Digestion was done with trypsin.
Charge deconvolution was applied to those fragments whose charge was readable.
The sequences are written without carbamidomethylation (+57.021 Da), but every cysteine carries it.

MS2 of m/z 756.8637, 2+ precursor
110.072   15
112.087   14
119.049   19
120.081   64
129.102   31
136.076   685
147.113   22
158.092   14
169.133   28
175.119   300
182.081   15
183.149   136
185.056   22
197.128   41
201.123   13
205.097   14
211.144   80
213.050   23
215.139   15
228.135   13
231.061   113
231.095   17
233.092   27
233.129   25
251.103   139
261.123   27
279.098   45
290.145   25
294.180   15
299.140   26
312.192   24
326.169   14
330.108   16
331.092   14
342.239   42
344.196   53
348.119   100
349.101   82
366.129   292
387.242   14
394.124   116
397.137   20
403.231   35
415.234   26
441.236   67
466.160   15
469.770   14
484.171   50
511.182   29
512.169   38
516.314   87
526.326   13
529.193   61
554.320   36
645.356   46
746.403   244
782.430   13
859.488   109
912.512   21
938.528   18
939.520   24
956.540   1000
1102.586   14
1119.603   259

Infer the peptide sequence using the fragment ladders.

A neutral mass of 1511.713 Da follows from the precursor at m/z 756.8637 with charge 2+.

y ladder from the C-terminus, baseline water + proton = 19.018:
y1 175.119: +156.101 = R
y2 290.145: +115.026 = D
y3 403.231: +113.086 = L/I
y4 516.314: +113.083 = L/I
y5 645.356: +129.042 = E
y6 746.403: +101.047 = T
y7 859.488: +113.085 = L/I
y8 956.540: +97.052 = P
y9 1119.603: +163.063 = Y
The whole peptide (MH+) lies 393.12 above the last y ion, matching a gap of unknown composition

b series, N-terminal end first, starting from the mass of a proton (1.007):
b2 231.061: +230.054 = tentatively D + D
b3 394.124: +163.063 = Y

Reading, N- to C-terminus: {230.054}YYPLTELLDR (unresolved stretches are given as masses). Each L may be isoleucine.

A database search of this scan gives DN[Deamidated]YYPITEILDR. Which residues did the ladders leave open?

The gap of 230.054 is DN[Deamidated], calculated 230.054.
Calculated mass 1511.714 Da; observed 1511.713 Da.

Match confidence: 0.98
Peak annotations: immonium R-17 112.087 | immonium Y 136.076 | y1-17 158.092 | y1 175.119 | int PI-28 183.149 | int IT-18 197.128 | int PI 211.144 | b2-18 213.050 | int IT 215.139 | b2 231.061 | int TE 231.095 | int YP-28 233.129 | int N[Deamidated]Y-28 251.103 | int YP 261.123 | int N[Deamidated]Y 279.098 | y2 290.145 | int PIT-18 294.180 | int PIT 312.192 | a3 366.129 | b3 394.124 | y3 403.231 | int PITE 441.236 | y8-18(2+) 469.770 | y4 516.314 | int PITEI 554.320 | y5 645.356 | y6 746.403 | y7 859.488 | y8-18 938.528 | y8-17 939.520 | y8 956.540 | y9-17 1102.586 | y9 1119.603